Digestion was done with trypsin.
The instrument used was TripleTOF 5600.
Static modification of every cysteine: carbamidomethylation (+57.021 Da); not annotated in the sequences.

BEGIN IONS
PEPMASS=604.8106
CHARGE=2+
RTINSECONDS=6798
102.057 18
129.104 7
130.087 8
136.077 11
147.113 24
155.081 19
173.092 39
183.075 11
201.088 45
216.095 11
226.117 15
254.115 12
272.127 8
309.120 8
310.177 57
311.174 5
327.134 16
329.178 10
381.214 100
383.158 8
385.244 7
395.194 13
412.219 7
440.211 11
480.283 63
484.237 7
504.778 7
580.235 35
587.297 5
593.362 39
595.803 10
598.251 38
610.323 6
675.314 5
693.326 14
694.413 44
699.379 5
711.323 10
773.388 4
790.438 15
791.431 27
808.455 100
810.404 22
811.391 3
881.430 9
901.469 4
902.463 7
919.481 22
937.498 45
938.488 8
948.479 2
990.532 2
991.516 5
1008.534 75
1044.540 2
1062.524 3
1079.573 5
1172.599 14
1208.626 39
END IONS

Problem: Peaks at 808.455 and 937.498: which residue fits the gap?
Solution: Gap: 129.043 | Match: glutamate (E) | Residue mass: 129.043

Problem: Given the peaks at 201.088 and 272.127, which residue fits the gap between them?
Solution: They sit 71.039 apart, and that matches alanine (A) (residue mass 71.037).

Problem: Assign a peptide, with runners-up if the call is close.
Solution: EAAENTLVAYK [99%]

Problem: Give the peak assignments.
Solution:
* 147.113 = y1
* 310.177 = y2
* 381.214 = y3
* 480.283 = y4
* 593.362 = y5
* 694.413 = y6
* 808.455 = y7
* 937.498 = y8
* 1008.534 = y9
* 504.778 = y9²⁺
* 1079.573 = y10
* 201.088 = b2
* 272.127 = b3
* 1062.524 = b10
* 129.104 = y1-H2O
* 130.087 = y1-NH3
* 790.438 = y7-H2O
* 791.431 = y7-NH3
* 919.481 = y8-H2O
* 990.532 = y9-H2O
* 991.516 = y9-NH3
* 183.075 = b2-H2O
* 254.115 = b3-H2O
* 383.158 = b4-H2O
* 598.251 = b6-H2O
* 711.323 = b7-H2O
* 810.404 = b8-H2O
* 811.391 = b8-NH3
* 881.430 = b9-H2O
* 173.092 = a2
* 595.803 = parent-H2O²⁺
* 385.244 = internal-TLVA
* 136.077 = Imm-Y

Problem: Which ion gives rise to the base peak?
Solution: What appears at m/z 381.214 is y3, namely the last 3 residues (AYK), charge 1+.

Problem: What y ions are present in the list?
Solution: y1, y2, y3, y4, y5, y6, y7, y8, y9 and y10.

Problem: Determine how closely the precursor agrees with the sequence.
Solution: The deviation from the calculated m/z of 604.8115 is -1.5 ppm.

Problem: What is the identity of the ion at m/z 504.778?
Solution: The ion observed at m/z 504.778 is y9²⁺. It represents the last 9 residues (AENTLVAYK), charge 2+.